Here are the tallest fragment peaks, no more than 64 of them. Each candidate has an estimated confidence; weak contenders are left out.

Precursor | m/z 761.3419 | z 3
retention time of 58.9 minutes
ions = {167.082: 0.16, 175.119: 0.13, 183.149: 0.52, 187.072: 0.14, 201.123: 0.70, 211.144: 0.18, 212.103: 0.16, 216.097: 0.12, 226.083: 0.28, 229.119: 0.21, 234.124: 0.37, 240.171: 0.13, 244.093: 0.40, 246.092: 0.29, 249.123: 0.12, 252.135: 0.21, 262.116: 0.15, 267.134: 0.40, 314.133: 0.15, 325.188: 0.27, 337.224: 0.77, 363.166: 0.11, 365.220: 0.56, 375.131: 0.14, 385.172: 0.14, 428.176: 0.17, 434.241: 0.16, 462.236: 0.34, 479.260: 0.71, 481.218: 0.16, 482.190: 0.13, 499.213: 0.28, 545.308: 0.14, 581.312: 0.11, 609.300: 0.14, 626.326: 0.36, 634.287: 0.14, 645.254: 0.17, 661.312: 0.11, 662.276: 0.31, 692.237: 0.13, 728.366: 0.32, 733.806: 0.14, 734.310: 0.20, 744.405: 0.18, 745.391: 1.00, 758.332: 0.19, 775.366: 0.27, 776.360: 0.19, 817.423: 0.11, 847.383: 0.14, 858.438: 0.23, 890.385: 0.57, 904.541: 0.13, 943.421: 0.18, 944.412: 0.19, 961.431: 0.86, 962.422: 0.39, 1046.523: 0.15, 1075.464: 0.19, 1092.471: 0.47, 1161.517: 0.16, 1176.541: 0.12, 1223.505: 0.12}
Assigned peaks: b2 212.103; y2-H2O 249.123; PGP internal 252.135; y2 267.134; PTD internal 314.133; PIN internal 325.188; y3-H2O 363.166; PGPI internal 365.220; MNE internal 375.131; PTDA internal 385.172; b4 428.176; PGPIN internal 479.260; b5-NH3 482.190; b5 499.213; PGPINF internal 626.326; a6 634.287; b6-NH3 645.254; b6 662.276; y7-NH3 728.366; y7 745.391; b7-NH3 758.332; b7 775.366; b8 890.385; b9-H2O 943.421; b9-NH3 944.412; b9 961.431; b10 1092.471; b11 1223.505
Peptide: NPTDAYLDAMMNEAPGPINFT (secure, 99%)
Chemical formula: C99H148N24O34S2
Calculated mass: 2281.0031 Da
Mass error: +0.3 ppm
Intensity explained: 52%
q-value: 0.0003
Observed mass: 2281.004 Da
Order not shown by the fragments: N1-P2, T3-D4, N12-A14, P15-N19, F20-T21

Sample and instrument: Organism: Homo sapiens. Sample details: strain: HEK293T; material: cells; genotype: overexpression of GFP-USF2; treatment: GFP-Trap pull-down (bait GFP-USF2); extract: GFP-Trap eluate. Enzyme used for proteolysis: trypsin. MS/MS on Orbitrap Exploris 240, fragmentation by HCD.